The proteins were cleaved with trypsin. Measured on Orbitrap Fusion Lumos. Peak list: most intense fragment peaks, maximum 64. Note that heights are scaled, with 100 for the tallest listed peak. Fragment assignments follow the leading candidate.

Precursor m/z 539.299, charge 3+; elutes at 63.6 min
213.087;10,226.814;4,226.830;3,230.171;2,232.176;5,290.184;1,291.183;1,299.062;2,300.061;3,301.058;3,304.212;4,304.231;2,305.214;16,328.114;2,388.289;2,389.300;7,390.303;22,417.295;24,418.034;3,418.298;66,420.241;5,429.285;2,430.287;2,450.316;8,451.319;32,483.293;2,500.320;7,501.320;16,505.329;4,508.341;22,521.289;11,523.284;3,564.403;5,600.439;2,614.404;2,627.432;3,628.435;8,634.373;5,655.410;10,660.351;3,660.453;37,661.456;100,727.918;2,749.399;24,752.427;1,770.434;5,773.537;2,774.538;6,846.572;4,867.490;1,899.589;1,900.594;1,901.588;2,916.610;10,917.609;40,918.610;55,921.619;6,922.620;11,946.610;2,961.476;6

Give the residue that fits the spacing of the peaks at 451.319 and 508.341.
A residue mass of 57.021, that of glycine (G), matches the observed gap of 57.022.

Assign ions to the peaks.
451.319  y(1) +K(+304.21)
508.341  y(2) +G
655.410  y(3) +F
770.434  y(4) +D
867.490  y(5) +P
420.241  b(1) +(+304.21)-D
521.289  b(2) +T
634.373  b(3) +L
749.399  b(4) +D
961.476  b(6) +PD
752.427  y(4)-H2O
305.214  tag ion

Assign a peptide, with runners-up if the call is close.
(+304.21)-DTLDPDFGK(+304.21) - near certain

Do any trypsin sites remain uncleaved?
The peptide contains none.